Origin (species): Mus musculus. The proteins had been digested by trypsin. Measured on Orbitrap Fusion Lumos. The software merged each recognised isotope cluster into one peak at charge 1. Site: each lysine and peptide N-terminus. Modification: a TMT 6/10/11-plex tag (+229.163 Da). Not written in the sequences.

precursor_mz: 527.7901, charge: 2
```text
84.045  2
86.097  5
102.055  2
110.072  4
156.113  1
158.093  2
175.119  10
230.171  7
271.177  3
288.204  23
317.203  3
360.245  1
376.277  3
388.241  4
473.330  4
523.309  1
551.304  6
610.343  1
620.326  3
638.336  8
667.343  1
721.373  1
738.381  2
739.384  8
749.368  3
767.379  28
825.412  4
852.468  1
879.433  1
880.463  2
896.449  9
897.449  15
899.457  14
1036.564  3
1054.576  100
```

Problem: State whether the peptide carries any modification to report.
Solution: Yes: deamidation on Q5.

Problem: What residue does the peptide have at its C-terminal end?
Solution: R = arginine.

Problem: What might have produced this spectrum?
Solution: SAYSQ[Deamidated]IR (confidence 99%)

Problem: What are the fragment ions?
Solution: 86.097 L/I immonium | 158.093 y1-NH3 | 175.119 y1 | 230.171 intact tag | 271.177 y2-NH3 | 288.204 y2 | 317.203 b1 | 360.245 a2 | 388.241 b2 | 523.309 a3 | 551.304 b3 | 610.343 a4 | 620.326 b4-H2O | 638.336 b4 | 667.343 y5 | 738.381 y6 | 739.384 a5 | 749.368 b5-H2O | 767.379 b5 | 852.468 a6 | 880.463 b6 | 1054.576 precursor